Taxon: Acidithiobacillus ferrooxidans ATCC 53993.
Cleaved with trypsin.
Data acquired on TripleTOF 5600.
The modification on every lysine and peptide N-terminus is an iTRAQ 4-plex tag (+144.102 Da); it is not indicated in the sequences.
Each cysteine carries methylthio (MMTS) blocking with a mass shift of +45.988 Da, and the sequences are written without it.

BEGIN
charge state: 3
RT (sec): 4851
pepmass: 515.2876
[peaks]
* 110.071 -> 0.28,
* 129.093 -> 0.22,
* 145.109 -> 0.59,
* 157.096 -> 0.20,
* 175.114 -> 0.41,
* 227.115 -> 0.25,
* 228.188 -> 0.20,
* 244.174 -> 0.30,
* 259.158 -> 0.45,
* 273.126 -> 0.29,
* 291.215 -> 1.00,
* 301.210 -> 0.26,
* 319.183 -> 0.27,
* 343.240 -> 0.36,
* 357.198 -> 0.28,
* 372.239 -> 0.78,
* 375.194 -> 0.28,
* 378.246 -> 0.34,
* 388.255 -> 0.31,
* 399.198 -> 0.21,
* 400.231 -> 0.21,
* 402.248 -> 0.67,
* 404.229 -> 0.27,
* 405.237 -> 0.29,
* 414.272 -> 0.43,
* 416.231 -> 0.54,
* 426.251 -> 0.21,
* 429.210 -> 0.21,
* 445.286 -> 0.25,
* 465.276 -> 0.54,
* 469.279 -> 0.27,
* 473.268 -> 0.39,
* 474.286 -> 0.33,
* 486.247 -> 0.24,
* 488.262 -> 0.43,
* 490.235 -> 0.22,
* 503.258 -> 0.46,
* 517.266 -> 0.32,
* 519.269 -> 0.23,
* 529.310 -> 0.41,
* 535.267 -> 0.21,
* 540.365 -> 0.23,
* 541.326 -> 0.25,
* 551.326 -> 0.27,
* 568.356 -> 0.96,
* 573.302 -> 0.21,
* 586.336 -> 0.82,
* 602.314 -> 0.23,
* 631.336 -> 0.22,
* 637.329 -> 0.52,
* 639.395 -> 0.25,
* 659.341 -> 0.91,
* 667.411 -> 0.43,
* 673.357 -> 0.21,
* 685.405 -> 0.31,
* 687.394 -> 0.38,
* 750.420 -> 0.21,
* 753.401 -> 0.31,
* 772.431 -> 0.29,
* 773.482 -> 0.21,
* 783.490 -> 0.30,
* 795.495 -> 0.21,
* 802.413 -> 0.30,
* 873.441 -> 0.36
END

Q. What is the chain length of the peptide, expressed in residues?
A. It contains 15 residues.

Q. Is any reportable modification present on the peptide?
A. No, there is none to report.

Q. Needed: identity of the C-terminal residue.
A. Arginine, written R.

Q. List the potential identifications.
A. VVADGVSLGVSPGSR
Estimated confidence: confident

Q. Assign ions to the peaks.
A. y4 416.23 | y5 503.26 | y6 602.31 | y7 659.34 | b1 244.17 | b2 343.24 | b4 529.31 | b5 586.34 | b6 685.41 | b7 772.43 | y4-NH3 399.20 | cleaved tag 145.11

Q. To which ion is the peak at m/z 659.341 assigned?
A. The signal at m/z 659.341 corresponds to y7, namely the last 7 residues (GVSPGSR), charge 1+.

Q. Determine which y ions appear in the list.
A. y4, y5, y6 and y7.

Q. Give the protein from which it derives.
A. Aconitate hydratase A (DN052_06115, A0A2W1K6Y0), residues 316 to 330; the same sequence is also encoded elsewhere (other genes: 1).

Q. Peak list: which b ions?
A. b1, b2, b4, b5, b6 and b7.